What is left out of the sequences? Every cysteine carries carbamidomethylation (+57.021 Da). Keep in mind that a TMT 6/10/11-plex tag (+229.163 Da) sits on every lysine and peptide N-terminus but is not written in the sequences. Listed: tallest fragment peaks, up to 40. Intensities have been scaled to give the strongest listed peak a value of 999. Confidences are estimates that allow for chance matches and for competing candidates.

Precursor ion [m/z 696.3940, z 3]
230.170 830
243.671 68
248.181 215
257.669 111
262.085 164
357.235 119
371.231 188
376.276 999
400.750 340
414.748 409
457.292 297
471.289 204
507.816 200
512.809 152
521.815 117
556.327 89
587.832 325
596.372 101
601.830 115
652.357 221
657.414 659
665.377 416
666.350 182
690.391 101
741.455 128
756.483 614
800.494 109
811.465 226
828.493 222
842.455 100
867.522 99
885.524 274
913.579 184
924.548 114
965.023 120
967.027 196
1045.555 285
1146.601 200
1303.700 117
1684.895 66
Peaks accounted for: y1 (376.276); whole tag (230.170); y4 (657.414); y5 (756.483); b5++ (414.748); y7 (1045.555); y6 (885.524); b5-NH3 (811.465); b5 (828.493); b6++ (471.289); y8 (1146.601); b4++ (371.231); b9++ (666.350); internal-TC (262.085); b7-H2O++ (512.809); b4 (741.455); b7++ (521.815); b8++ (601.830); b6-NH3 (924.548); b2++ (257.669); a5 (800.494); precursor-H2O+++ (690.391); b3-NH3 (596.372); y13-H2O++ (842.455)
Likeliest peptide: RQVQSLTCEVD(-18.01)ALK [good]
Modifications: dehydration on D11 | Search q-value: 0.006 | Residues whose order the peaks leave open: R1-Q2, V3-Q4, D11-L13

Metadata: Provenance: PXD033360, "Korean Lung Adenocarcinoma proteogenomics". The analysed material came from Homo sapiens. Recorded for this sample: material: lung tissue; clinical group: never-smoker lung adenocarcinoma without EGFR or ALK alteration; extract: tryptic peptides, high-pH reversed-phase fraction, global proteome; fraction: 12. Digestion enzyme: trypsin. Instrument used: Q Exactive. Fragmentation used: HCD.